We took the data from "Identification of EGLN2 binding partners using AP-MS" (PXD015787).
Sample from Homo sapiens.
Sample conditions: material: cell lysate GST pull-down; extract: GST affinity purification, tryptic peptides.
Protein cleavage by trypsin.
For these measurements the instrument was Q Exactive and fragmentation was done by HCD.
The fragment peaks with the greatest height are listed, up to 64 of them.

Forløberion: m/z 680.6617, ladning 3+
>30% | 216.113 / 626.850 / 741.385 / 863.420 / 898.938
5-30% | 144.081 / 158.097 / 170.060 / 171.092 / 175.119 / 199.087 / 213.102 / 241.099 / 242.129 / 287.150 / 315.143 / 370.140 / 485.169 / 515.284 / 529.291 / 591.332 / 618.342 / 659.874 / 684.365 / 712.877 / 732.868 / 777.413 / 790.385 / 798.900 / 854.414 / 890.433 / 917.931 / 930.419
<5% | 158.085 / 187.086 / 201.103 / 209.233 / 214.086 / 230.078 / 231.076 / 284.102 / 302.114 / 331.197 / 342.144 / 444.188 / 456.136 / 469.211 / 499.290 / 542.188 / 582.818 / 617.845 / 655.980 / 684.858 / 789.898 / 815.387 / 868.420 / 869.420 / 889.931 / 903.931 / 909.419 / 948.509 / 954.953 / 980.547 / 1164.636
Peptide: (+57.02)-WAEDGGDAPSPSKRPWAR (80%)
Neutral mass: 2038.963 Da
Peaks accounted for:
175.12: y1 +R
529.29: y4 +PWA
499.29: y8++
591.33: y10++ +PS
626.85: y11++ +A
684.37: y12++ +D
712.88: y13++ +G
741.39: y14++ +G
798.90: y15++ +D
863.42: y16++ +E
898.94: y17++ +A
315.14: b2 +(+57.02)-WA
444.19: b3 +E
980.55: y8-NH3
1164.64: y10-NH3
582.82: y10-NH3++
617.85: y11-H2O++
618.34: y11-NH3++
732.87: y14-NH3++
789.90: y15-H2O++
790.39: y15-NH3++
854.41: y16-H2O++
889.93: y17-H2O++
890.43: y17-NH3++
216.11: a1
287.15: a2
230.08: int DGG